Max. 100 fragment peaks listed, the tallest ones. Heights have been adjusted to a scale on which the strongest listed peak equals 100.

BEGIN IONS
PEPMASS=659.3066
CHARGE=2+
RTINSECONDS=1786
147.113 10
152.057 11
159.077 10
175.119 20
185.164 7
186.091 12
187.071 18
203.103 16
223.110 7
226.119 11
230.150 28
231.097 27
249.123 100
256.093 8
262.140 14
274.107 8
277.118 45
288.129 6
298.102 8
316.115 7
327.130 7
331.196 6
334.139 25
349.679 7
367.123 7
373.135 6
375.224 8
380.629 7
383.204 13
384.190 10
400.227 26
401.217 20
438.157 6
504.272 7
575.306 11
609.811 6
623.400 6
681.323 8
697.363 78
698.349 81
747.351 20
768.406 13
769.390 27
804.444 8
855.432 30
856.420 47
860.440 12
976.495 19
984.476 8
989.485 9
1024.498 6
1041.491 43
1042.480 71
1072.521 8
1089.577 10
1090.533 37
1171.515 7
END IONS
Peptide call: FEGESAPAEPQR, 0.99
Mods: none; Chemical formula: C56H84N16O21; Calculated mass: 1316.5997 Da; Precursor error: -0.8 ppm; Intensity explained: 38%; Bond coverage: 7 of 11; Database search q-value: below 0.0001; Protein match: Dihydrolipoyl dehydrogenase (lpdA, Q1LP41); Organism: Cupriavidus metallidurans; Precursor neutral mass: 1316.599 Da
Peaks accounted for: 175.119 -> y1, 249.123 -> a2, 277.118 -> b2, 298.102 -> int EGE-H2O, 316.115 -> int EGE, 334.139 -> b3, 383.204 -> y3-NH3, 400.227 -> y3, 697.363 -> y6, 768.406 -> y7, 855.432 -> y8, 984.476 -> y9, 1041.491 -> y10

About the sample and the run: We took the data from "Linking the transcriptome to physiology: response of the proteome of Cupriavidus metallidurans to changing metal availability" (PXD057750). Source species: Cupriavidus metallidurans CH34. Protease for the digest: trypsin. Instrument = Orbitrap Exploris 480; fragmentation = HCD.